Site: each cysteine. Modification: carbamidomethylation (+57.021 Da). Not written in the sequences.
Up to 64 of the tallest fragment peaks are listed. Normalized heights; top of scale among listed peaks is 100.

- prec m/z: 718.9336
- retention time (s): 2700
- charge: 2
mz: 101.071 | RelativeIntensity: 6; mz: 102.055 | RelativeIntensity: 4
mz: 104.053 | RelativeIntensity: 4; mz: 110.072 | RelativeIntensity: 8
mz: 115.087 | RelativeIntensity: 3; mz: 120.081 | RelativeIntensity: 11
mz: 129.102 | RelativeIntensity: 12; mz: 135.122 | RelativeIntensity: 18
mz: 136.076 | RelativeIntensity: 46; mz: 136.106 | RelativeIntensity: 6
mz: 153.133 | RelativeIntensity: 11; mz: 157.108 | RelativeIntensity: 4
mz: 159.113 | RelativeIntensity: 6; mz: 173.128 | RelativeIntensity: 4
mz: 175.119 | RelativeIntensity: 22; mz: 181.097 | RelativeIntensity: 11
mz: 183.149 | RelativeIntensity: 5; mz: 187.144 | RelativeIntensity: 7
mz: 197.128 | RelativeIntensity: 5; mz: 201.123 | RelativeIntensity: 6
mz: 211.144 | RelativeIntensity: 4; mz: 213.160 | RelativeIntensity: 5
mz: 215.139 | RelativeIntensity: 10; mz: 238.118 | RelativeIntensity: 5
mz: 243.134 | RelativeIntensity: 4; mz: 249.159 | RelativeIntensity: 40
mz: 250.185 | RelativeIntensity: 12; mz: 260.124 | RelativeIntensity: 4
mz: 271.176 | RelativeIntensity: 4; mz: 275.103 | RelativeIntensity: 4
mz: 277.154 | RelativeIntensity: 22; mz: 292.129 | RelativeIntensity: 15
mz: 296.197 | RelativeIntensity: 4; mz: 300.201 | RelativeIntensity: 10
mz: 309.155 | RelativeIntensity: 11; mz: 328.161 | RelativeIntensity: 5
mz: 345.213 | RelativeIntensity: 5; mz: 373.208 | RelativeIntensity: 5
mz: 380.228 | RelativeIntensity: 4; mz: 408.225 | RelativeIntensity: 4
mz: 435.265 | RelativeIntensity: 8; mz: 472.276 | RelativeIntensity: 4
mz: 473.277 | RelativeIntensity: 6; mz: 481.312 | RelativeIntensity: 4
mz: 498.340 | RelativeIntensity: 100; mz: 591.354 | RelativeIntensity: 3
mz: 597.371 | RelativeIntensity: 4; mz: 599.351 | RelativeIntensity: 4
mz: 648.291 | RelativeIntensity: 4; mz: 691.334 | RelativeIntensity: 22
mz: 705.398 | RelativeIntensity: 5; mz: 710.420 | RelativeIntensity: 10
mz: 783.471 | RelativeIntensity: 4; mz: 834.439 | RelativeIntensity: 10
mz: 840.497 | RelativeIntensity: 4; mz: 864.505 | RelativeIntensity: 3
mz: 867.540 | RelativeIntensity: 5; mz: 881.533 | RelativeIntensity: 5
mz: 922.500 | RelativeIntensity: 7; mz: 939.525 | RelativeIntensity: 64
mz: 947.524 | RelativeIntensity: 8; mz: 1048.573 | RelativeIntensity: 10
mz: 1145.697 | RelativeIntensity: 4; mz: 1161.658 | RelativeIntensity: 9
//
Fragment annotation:
175.12  y1 +R
498.34  y4 +PIL
783.47  y7 +GID
840.50  y8 +G
591.35  y11++ +VLE
597.37  b5
939.53  b9
157.11  y1-H2O
271.18  y2-NH3
481.31  y4-NH3
922.50  b9-NH3
710.42  precursor-NH3++
102.06  E immonium
First choice: RVVLEGGIDPILR
Match confidence: 75%
Close rivals: anything else - 25%
Precursor neutral mass: 1435.853 Da

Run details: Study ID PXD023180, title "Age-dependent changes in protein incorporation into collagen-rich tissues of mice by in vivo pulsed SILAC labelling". Sample source (organism): Mus musculus. Male mice were fed a heavy-lysine SILAC diet for 3-week pulses at different ages (weaning to 7 weeks, with or without a 3-week light chase; 12–15 weeks; 42–45 weeks). The study measured new protein incorporation into cartilage, bone, skin and plasma to follow proteome turnover during skeletal growth and ageing. The sample: treatment: pulsed SILAC heavy lysine diet. enzyme=trypsin. Fragmentation technique: HCD.